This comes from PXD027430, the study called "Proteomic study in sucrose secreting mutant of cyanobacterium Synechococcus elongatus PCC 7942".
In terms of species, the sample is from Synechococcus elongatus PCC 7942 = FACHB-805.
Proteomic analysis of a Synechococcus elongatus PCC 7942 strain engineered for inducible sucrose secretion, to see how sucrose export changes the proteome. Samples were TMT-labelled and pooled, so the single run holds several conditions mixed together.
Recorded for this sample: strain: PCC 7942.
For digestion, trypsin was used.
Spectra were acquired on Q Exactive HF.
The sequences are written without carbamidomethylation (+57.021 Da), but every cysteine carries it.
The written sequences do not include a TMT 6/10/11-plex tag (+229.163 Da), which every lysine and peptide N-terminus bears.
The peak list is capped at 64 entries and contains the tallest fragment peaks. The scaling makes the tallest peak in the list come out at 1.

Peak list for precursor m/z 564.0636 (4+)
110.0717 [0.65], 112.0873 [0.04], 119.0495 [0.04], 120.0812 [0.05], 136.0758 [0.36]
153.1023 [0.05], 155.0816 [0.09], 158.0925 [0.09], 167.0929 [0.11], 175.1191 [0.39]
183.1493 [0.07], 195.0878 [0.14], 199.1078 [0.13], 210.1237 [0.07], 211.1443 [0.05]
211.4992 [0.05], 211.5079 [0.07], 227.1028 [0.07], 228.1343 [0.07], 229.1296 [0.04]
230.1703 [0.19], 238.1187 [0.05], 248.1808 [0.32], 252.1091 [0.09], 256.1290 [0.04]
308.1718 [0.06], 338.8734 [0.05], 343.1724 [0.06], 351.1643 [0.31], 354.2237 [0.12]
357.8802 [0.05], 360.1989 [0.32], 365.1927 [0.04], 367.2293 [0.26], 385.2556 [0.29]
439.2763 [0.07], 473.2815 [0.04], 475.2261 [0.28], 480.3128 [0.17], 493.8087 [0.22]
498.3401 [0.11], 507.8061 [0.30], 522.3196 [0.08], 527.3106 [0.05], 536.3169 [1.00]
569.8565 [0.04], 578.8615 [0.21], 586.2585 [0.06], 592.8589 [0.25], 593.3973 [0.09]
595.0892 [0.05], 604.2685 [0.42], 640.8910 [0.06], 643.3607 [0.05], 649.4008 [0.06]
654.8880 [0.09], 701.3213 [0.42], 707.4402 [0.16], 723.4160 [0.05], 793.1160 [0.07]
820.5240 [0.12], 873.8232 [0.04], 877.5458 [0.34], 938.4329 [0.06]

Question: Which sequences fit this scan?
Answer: HILNLGHGILPGTPEDNAR - high

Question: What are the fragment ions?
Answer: [(110.0717, "imm. H"), (112.0873, "imm. R-NH3"), (155.0816, "internal PG"), (158.0925, "y1-NH3"), (167.0929, "internal GH-CO"), (175.1191, "y1"), (183.1493, "internal LP-CO"), (195.0878, "internal GH"), (199.1078, "internal TP"), (211.1443, "internal LP"), (227.1028, "internal PE"), (228.1343, "internal LN"), (229.1296, "y2-NH3"), (230.1703, "cleaved tag"), (238.1187, "y4++"), (252.1091, "internal GHG"), (256.1290, "internal PGT"), (308.1718, "internal LGH"), (338.8734, "b7+++"), (343.1724, "y3-NH3"), (351.1643, "y6++"), (354.2237, "b4++"), (357.8802, "b8+++"), (360.1989, "y3"), (365.1927, "internal LGHG"), (367.2293, "b1"), (439.2763, "b6++"), (475.2261, "y4"), (480.3128, "b2"), (507.8061, "b7++"), (527.3106, "b8-H2O++"), (536.3169, "b8++"), (586.2585, "y5-H2O"), (592.8589, "b9++"), (593.3973, "b3"), (604.2685, "y5"), (640.8910, "b10-NH3++"), (649.4008, "b10++"), (701.3213, "y6"), (707.4402, "b4"), (820.5240, "b5"), (877.5458, "b6"), (938.4329, "y9-H2O")]

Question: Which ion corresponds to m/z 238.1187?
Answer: The identity of the m/z 238.1187 peak is y4++: the last 4 residues (DNAR), charge 2+.

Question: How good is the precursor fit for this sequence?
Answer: The deviation from the calculated m/z of 564.0630 is +1.1 ppm.

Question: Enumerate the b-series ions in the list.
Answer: b1, b2, b3, b4, b5, b6, b7, b8, b9 and b10.